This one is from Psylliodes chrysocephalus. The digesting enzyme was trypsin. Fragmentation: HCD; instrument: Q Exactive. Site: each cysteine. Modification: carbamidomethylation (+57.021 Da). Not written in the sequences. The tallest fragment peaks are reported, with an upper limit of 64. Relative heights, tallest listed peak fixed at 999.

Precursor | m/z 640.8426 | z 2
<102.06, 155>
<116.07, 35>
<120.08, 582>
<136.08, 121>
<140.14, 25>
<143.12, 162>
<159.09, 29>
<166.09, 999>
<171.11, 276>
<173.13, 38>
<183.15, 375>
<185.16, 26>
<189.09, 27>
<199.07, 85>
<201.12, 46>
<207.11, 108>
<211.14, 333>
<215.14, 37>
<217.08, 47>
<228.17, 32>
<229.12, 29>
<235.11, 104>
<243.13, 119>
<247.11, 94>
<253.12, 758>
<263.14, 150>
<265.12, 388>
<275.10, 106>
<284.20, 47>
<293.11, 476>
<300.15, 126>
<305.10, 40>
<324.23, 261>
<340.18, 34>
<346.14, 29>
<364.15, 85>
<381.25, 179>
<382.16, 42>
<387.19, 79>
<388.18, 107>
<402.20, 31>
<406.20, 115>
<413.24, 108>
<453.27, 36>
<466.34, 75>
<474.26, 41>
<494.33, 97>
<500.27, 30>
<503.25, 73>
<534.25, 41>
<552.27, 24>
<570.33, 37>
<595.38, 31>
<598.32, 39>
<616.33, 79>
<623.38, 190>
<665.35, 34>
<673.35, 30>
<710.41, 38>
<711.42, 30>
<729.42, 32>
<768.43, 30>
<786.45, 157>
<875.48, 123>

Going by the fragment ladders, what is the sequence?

At charge 2+, a precursor m/z of 640.8426 gives a neutral mass of 1279.671 Da.

y ions, from the C-terminus, starting at water plus a proton (19.018):
y1 166.09: +147.07 = F
y2 253.12: +87.03 = S
y3 382.16: +129.04 = E
y5 552.27: +170.11 = tentatively A + V, or G + L/I, order unknown
y6 665.35: +113.08 = L/I
y8 875.48: +210.13 = tentatively L/I + P, order unknown
Whole peptide (MH+) minus the last y ion: 405.20 = a gap of unknown composition

b series, read from the N-terminus, starting from a proton (1.007):
b2 293.11: +292.10 = tentatively E + Y, order unknown
b3 406.20: +113.09 = L/I
b4 503.25: +97.05 = P
b5 616.33: +113.08 = L/I
b6 729.42: +113.09 = L/I
b7 786.45: +57.03 = G

Across the two ladders, b 786.45 to the complement of y 382.16: 113.08 = L/I

Together the steps give <292.10>LPLLGLESF, with each open stretch written as its mass. Any L could be I.

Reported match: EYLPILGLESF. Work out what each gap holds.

EY accounts for the 292.10 gap (calc. 292.106).
Calculated mass 1279.670 Da; observed 1279.671 Da.

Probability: 99%
Assigned peaks:
y1 166.09
y2 253.12
y3 382.16
y5 552.27
y6 665.35
y8 875.48
b2 293.11
b3 406.20
b4 503.25
b5 616.33
b6 729.42
b7 786.45
y2-H2O 235.11
y3-H2O 364.15
y5-H2O 534.25
b2-H2O 275.10
b3-H2O 388.18
b5-H2O 598.32
b7-H2O 768.43
a1 102.06
a2 265.12
internal LG-CO 143.12
internal LG 171.11
internal LP-CO 183.15
internal ES-CO 189.09
internal ES-H2O 199.07
internal LP 211.14
internal LE-CO 215.14
internal ES 217.08
internal LE 243.13
internal ILG 284.20
internal GLE 300.15
internal LPI 324.23
internal PILG 381.25
internal GLES 387.19
internal LGLE 413.24
internal PILGL 494.33
internal PILGLE 623.38
imm F 120.08
imm Y 136.08